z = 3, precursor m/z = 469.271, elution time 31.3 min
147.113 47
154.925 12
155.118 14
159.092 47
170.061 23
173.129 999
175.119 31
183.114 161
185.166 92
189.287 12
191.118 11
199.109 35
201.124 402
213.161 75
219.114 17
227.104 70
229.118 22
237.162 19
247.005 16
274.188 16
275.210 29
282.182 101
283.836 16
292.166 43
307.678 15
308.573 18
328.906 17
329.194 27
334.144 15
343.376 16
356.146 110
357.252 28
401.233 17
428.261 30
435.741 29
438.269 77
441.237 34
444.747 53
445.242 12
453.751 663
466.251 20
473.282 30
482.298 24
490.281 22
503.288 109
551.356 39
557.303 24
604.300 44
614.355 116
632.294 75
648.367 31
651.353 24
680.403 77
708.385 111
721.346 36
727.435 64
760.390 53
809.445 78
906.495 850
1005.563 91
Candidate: SLVTVPEEIYKK
Confidence in the match: almost certain
Modifications: none | Molecular formula: C65H108N14O20 | Calculated monoisotopic mass: 1404.7864 Da | Explained intensity: 83% | Bond coverage: 9 of 11 | Neutral mass: 1404.791 Da | Order not shown by the fragments: S1-L2, V3-T4
Marked peaks: y1 (147.113), y2 (275.210), y3 (438.269), y4 (551.356), y5 (680.403), y6 (809.445), y7 (906.495), y7²⁺ (453.751), y8 (1005.563), y8²⁺ (503.288), b2 (201.124), b4 (401.233), y7-H2O²⁺ (444.747), y7-NH3²⁺ (445.242), b2-H2O (183.114), b3-H2O (282.182), b5-H2O (482.298), b7-H2O (708.385), a2 (173.129), internal LV-CO (185.166), internal PE-CO (199.109), internal LV (213.161), internal PE (227.104), internal YK (292.166), internal PEE (356.146), internal PEEIY (632.294), internal PEEIYK (760.390)

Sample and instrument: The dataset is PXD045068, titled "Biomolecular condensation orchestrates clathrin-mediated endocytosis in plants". Sample: Arabidopsis thaliana. Sample details: strain: PSB-D; material: cell suspension culture. Digestion was done with trypsin. Run on Q Exactive.